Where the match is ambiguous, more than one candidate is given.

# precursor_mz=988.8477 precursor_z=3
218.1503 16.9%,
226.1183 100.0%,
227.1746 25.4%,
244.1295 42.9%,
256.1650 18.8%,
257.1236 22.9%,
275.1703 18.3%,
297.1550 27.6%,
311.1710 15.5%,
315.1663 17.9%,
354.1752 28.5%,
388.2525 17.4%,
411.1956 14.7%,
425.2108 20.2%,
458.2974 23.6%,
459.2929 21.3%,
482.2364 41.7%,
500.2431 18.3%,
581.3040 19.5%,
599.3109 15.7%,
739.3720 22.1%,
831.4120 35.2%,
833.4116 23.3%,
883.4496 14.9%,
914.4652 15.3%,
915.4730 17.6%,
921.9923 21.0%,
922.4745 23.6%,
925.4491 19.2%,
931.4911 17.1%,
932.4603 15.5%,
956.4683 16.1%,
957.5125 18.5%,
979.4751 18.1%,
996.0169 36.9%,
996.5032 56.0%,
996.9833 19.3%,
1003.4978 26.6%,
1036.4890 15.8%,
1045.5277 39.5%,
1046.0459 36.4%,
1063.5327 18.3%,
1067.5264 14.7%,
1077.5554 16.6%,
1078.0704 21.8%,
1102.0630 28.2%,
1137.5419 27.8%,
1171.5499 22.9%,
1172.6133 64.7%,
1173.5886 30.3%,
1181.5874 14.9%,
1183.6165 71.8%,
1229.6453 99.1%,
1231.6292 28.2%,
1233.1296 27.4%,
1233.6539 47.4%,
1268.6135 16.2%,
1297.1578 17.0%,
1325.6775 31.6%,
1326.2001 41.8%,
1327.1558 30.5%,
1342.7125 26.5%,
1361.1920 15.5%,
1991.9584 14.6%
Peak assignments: 226.12: b3-H2O | 1229.65: y12 | 1183.62: y21 2+ | 1172.61: y11 | 244.13: b3 | 482.24: b7-H2O | 1045.53: y19 2+ | 996.02: y18 2+ | 1325.68: y25 2+ | 354.18: b5-H2O | 1102.06: y20 2+ | 297.16: b4-H2O | 1233.13: y22 2+ | 1342.71: y13 | 227.17: LL internal | 257.12: AGGA internal | 459.29: y4 | 581.30: b8-H2O | 256.17: AAL internal | 275.17: y2 | 500.24: b7 | 315.17: b4 | 388.25: y3 | 1297.16: y24 2+ | 599.31: b8 | 1361.19: y26 2+ | 914.47: y17 2+ | 411.20: b6-H2O
Possible sequences:
  GSVAGGAVYLVYDQELLGPSDKSQAALQK (0.99)
Modifications: none; Error: -0.9 ppm; Bond coverage: 15 of 28; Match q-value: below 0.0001; Precursor neutral mass: 2963.521 Da; Order taken from the database: G1-V3, G6-A7, D13-L16, P19-A25, Q28-K29

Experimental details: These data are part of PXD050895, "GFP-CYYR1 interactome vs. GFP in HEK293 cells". The material is from Homo sapiens. Recorded for this sample: strain: HEK293; material: cell lysate; extract: GFP-Trap affinity pull-down. Proteins were cut into peptides with trypsin. For these measurements the instrument was Q Exactive HF-X and fragmentation was done by HCD.